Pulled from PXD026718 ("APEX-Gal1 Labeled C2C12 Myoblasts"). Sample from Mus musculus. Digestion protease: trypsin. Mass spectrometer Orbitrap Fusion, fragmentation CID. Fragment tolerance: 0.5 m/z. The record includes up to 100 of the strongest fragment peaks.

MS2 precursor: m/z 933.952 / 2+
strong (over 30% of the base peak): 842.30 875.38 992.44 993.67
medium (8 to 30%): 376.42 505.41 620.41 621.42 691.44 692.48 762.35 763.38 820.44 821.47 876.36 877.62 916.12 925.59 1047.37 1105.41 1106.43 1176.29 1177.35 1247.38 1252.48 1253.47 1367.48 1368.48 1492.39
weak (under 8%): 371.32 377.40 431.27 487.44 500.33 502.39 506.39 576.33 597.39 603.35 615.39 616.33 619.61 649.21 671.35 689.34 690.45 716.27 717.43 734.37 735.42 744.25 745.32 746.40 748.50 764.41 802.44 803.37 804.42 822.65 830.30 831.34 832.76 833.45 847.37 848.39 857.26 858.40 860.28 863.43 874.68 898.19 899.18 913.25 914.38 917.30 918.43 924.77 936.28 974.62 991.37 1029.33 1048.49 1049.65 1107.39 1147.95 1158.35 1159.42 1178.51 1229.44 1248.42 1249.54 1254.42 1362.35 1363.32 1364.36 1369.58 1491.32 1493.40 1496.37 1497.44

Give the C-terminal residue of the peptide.
K, lysine.

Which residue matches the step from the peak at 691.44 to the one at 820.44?
A residue mass of 129.04, that of glutamate (E), matches the observed gap of 129.00.

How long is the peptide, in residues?
Length: 14 residues.

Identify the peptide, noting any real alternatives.
  IAWEDFLGDEADEK[+229.1629] (confident)

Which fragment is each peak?
m/z 371.32: b3
m/z 376.42: y1
m/z 377.40: y1 isotope
m/z 500.33: b4
m/z 505.41: y2
m/z 506.39: y2 isotope
m/z 597.39: b5-H2O
m/z 603.35: y3-NH3
m/z 615.39: b5
m/z 616.33: b5 isotope
m/z 620.41: y3
m/z 621.42: y3 isotope
m/z 691.44: y4
m/z 692.48: y4 isotope
m/z 734.37: a6
m/z 744.25: b6-H2O
m/z 762.35: b6
m/z 763.38: b6 isotope
m/z 802.44: y5-H2O
m/z 820.44: y5
m/z 821.47: y5 isotope
m/z 842.30: y12++
m/z 875.38: b7
m/z 876.36: b7 isotope
m/z 877.62: y13++
m/z 914.38: b8-H2O
m/z 992.44: y7
m/z 1047.37: b9
m/z 1048.49: b9 isotope
m/z 1105.41: y8
m/z 1106.43: y8 isotope
m/z 1176.29: b10
m/z 1229.44: b11-H2O
m/z 1247.38: b11
m/z 1248.42: b11 isotope
m/z 1252.48: y9
m/z 1253.47: y9 isotope
m/z 1367.48: y10

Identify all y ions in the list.
y1, y2, y3, y4, y5, y7, y8, y9, y10, y12 and y13.